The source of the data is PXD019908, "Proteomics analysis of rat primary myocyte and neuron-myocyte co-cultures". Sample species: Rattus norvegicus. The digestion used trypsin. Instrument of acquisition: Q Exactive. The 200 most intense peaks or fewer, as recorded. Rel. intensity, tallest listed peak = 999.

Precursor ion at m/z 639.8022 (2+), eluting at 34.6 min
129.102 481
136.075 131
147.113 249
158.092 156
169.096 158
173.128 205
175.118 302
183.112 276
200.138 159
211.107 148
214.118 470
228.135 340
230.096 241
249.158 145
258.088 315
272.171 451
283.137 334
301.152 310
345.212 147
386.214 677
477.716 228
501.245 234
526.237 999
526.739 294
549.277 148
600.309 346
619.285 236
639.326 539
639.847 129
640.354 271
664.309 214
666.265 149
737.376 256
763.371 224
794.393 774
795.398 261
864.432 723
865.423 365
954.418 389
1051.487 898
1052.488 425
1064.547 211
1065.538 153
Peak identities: 175.118 y1 +R | 272.171 y2 +P | 386.214 y3 +N | 501.245 y4 +D | 600.309 y5 +V | 737.376 y6 +H | 794.393 y7 +G | 954.418 y8 +C[Carbamidomethyl] | 477.716 y8^2+ | 1051.487 y9 +P | 526.237 y9^2+ | 228.135 b2 +IN | 158.092 y1-NH3 | 211.107 b2-NH3 | 200.138 a2 | 666.265 int(PC[Carbamidomethyl]GHVD) | 526.739 y9^2+ isotope | 795.398 y7 isotope | 1052.488 y9 isotope
Proposed peptide: INPC[Carbamidomethyl]GHVDNPR (99%)
Modifications: carbamidomethylation on C4; Elemental formula: C52H83N19O17S; Theoretical neutral mass: 1277.5935 Da; Intensity explained: 53%; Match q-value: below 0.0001; Source protein: Cation-independent mannose-6-phosphate receptor (Igf2r, G3V824); Position in protein: 61-71; Measured neutral mass: 1277.590 Da